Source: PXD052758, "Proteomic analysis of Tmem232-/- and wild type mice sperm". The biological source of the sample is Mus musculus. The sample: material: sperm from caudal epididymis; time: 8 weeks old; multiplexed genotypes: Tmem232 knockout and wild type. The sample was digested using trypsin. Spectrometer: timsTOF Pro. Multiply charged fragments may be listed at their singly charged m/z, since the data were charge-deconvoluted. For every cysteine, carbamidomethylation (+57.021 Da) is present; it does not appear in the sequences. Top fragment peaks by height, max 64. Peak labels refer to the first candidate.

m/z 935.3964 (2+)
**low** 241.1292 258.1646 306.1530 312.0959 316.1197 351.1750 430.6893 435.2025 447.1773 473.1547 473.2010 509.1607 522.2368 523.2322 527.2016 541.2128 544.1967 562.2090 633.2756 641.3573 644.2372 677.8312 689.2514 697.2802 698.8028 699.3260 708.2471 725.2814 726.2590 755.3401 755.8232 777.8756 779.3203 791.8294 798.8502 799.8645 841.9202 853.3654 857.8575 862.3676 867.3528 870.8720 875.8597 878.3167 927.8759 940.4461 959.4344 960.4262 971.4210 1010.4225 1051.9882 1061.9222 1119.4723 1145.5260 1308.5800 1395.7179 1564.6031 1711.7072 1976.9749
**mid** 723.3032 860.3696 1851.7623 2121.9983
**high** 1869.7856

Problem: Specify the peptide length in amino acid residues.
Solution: 16 amino acid residues.

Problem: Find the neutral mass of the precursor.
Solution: 1868.778 Da = 2 × (m/z − 1.00728).

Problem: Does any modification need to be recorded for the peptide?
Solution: No modification to report.

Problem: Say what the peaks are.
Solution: 351.1750 -> internal-VHN | 435.2025 -> y3 | 522.2368 -> y4 | 544.1967 -> b6-18 | 562.2090 -> b6 | 697.2802 -> a7 | 708.2471 -> b7-17 | 723.3032 -> y6 | 725.2814 -> b7 | 755.3401 -> y12^2 | 798.8502 -> y13^2 | 860.3696 -> y7 | 959.4344 -> y8 | 1010.4225 -> b9 | 1145.5260 -> y9 | 1308.5800 -> y10 | 1564.6031 -> b14 | 1711.7072 -> y14 | 1869.7856 -> precursor

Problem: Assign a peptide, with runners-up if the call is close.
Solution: SADSNSYWVHNSSEMR
Probability correct: 99%
Alternative assignments: -

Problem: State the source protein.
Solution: Equatorin (Eqtn, Q9D9V2), residues 248 to 263.